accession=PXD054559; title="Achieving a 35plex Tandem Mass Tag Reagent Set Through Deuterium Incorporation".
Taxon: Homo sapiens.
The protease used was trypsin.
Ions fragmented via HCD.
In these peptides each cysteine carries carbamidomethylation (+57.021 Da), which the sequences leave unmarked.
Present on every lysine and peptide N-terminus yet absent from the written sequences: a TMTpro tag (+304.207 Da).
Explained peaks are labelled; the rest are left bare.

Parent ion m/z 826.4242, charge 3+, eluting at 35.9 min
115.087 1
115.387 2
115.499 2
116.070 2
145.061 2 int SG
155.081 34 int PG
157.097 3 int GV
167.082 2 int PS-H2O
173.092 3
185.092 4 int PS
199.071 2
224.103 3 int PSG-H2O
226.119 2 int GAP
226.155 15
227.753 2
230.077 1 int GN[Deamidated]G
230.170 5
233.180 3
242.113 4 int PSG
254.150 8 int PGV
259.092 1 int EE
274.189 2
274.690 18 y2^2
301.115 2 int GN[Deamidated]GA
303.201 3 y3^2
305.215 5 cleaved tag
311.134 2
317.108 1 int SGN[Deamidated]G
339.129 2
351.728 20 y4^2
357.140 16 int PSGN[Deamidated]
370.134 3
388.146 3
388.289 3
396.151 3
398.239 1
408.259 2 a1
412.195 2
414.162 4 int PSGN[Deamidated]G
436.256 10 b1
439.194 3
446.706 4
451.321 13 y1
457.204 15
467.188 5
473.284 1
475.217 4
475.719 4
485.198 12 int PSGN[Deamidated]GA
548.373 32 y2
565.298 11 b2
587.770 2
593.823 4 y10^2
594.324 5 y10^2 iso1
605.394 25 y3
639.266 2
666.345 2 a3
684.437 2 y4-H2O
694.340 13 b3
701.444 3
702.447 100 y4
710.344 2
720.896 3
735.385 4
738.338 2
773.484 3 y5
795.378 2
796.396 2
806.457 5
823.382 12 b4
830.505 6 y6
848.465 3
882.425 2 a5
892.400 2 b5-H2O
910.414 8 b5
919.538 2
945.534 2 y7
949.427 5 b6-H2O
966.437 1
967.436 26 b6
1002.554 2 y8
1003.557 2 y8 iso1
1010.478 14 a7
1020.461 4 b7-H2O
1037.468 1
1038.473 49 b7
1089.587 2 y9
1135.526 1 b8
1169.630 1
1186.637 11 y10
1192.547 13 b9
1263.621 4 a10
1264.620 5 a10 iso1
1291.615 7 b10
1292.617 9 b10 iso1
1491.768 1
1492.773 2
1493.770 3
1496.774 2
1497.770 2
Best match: MEEESGAPGVPSGN[Deamidated]GAPGPK 0.99
Precursor mass error: +4.3 ppm; Intensity explained: 80%; Bond coverage: 19 of 19; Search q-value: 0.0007; From protein: Heterogeneous nuclear ribonucleoprotein M (HNRNPM, P52272); Location: 18-37; Observed mass: 2476.251 Da